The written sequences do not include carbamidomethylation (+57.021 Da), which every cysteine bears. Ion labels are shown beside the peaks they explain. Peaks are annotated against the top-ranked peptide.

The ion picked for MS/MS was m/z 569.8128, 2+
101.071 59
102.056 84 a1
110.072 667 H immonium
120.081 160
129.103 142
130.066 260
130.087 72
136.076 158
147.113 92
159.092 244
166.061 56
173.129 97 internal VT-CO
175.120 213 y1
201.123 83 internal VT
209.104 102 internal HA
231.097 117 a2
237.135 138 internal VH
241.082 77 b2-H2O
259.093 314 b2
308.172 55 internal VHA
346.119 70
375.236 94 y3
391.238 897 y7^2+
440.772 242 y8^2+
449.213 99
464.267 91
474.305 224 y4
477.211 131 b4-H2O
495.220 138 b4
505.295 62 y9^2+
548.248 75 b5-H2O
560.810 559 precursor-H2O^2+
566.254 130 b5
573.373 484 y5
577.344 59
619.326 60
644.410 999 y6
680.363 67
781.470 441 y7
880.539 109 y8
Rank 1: EEVHAVVTVR
Certainty: 99%
Alternative assignments: none
PTMs: none; Elemental formula: C49H83N15O16; Theoretical neutral mass: 1137.6142 Da; Mass error: -2.8 ppm; Matched intensity: 79%; Neutral mass: 1137.611 Da

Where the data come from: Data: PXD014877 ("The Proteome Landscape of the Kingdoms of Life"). Experimental condition: organism: Gallus gallus; fraction: high-pH fraction 7. The protein sample was treated with trypsin for digestion. MS2 spectra: HCD, acquired on Q Exactive.